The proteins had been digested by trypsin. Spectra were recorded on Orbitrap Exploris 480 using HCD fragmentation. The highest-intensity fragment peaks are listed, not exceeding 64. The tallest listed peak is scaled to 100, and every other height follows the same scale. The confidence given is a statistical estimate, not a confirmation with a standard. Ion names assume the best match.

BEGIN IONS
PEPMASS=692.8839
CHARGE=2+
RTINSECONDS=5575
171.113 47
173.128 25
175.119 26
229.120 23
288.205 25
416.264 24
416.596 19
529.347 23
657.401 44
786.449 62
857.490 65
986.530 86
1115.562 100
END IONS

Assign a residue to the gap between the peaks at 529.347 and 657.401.
The spacing comes out at 128.054. That corresponds to glutamine (Q), residue mass 128.059.

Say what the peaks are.
175.119: y1; 288.205: y2; 416.264: y3; 529.347: y4; 657.401: y5; 786.449: y6; 857.490: y7; 986.530: y8; 1115.562: y9; 171.113: b2; 229.120: int(VE)

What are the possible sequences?
GLVEEAEQLQLR
Match confidence: 90%
Could also be: none found

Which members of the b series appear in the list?
b2.